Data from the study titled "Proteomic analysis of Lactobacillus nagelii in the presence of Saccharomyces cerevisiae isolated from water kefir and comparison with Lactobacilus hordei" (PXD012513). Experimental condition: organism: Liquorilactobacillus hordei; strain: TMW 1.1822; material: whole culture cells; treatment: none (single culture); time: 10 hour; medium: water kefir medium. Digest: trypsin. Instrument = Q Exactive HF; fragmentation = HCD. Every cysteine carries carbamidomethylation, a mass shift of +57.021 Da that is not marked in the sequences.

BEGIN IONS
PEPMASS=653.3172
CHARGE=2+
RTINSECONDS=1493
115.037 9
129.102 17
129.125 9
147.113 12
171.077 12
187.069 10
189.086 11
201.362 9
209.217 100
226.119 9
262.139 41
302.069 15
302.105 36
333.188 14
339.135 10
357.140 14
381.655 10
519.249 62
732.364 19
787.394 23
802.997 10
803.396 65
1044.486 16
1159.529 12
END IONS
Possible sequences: {"VRDLTSDQEDK": "probable"}
Elemental formula: C52H88N16O23
Calculated mass: 1304.6208 Da
Matched intensity: 34%
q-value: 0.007
Source protein: Small ribosomal subunit protein uS13 (rpsM, A0A3Q8C8L9)
Species: Liquorilactobacillus hordei
Precursor neutral mass: 1304.620 Da
Peak identities: 129.102 -> y1-H2O | 147.113 -> y1 | 262.139 -> y2 | 519.249 -> y4 | 787.394 -> b7 | 1044.486 -> b9 | 1159.529 -> b10